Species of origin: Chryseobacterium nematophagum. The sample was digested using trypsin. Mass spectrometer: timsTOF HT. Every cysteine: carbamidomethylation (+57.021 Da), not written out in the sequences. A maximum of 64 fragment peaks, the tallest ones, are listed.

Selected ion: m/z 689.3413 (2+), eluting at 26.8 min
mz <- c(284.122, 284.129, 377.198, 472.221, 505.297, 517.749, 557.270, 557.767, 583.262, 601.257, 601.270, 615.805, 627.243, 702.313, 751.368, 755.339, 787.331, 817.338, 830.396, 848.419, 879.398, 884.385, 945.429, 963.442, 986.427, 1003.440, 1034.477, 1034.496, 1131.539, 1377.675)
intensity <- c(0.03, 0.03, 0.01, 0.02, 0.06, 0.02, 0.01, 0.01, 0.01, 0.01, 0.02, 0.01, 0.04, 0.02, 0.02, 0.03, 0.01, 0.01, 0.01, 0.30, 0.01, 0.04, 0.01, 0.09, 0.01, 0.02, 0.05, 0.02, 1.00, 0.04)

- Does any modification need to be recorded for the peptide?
  No reportable modification.

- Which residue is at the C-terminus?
  K = lysine.

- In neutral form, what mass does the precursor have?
  Neutral mass = 2 × (m/z − 1.00728) = 1376.668 Da.

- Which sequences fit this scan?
  FVPADPMDKETK
Match probability: 99%
Other candidates: none

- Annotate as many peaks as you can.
  y(10)	1131.539
y(7)	848.419
y(8)	963.442
y(4)	505.297
y(9)	1034.477
p	1377.675
int PADPMD	627.243
int PAD	284.122
y(6)	751.368
int PMDKET	702.313
int PMDK	472.221
y(9)++	517.749
y(8)-H2O	945.429
y(11)++	615.805
y(3)	377.198
y(10)-NH3++	557.767
y(7)-H2O	830.396
y(10)-H2O++	557.270

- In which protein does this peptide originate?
  Aldehyde dehydrogenase family protein (D1631_17380, A0A3M7TLU8), residues 268 to 279; it is shared, with other genes numbering 1.

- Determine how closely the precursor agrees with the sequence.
  theoretical_mz=689.3396; error=+2.5 ppm.

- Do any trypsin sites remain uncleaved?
  1 in total, after K9.